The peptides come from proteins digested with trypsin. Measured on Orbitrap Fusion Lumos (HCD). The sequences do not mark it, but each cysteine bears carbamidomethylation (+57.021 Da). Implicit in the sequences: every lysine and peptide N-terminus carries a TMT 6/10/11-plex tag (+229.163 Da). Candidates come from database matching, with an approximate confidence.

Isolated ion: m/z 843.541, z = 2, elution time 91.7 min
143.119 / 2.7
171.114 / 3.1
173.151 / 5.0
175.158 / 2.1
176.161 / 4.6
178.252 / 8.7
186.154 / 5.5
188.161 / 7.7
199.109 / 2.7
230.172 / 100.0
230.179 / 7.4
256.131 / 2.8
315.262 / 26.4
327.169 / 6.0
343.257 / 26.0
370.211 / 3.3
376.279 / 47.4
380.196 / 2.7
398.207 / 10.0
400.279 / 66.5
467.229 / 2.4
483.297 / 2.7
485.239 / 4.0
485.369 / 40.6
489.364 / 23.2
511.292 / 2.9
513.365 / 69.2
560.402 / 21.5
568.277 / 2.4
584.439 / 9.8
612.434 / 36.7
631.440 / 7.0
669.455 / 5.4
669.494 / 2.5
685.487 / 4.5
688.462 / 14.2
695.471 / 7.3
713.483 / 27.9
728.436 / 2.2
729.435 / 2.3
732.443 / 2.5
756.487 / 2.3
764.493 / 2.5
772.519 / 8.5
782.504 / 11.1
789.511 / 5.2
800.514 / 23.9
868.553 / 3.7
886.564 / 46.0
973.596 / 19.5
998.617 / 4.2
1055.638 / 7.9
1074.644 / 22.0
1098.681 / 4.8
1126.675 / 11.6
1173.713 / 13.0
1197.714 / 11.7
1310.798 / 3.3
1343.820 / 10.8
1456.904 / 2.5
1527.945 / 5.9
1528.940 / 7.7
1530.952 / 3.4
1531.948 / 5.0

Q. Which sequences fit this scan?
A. IGIVTSPTGAAIK - 99%

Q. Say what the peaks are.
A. 143.119 is internal GI-CO; 171.114 is internal GI; 199.109 is internal PT; 230.172 is cleaved tag; 256.131 is internal PTG; 315.262 is a1; 327.169 is internal PTGA; 343.257 is b1; 376.279 is y1; 398.207 is internal PTGAA; 400.279 is b2; 485.369 is a3; 489.364 is y2; 511.292 is internal PTGAAI; 513.365 is b3; 560.402 is y3; 584.439 is a4; 612.434 is b4; 631.440 is y4; 685.487 is a5; 688.462 is y5; 695.471 is b5-H2O; 713.483 is b5; 772.519 is a6; 782.504 is b6-H2O; 789.511 is y6; 800.514 is b6; 868.553 is y7-H2O; 886.564 is y7; 973.596 is y8; 998.617 is b8; 1055.638 is b9; 1074.644 is y9; 1098.681 is a10; 1126.675 is b10; 1173.713 is y10; 1197.714 is b11; 1310.798 is b12; 1343.820 is y12

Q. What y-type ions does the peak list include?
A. y1, y2, y3, y4, y5, y6, y7, y8, y9, y10 and y12.

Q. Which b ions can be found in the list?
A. b1, b2, b3, b4, b5, b6, b8, b9, b10, b11 and b12.

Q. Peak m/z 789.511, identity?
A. m/z 789.511: y6, the last 6 residues (TGAAIK), charge 1+.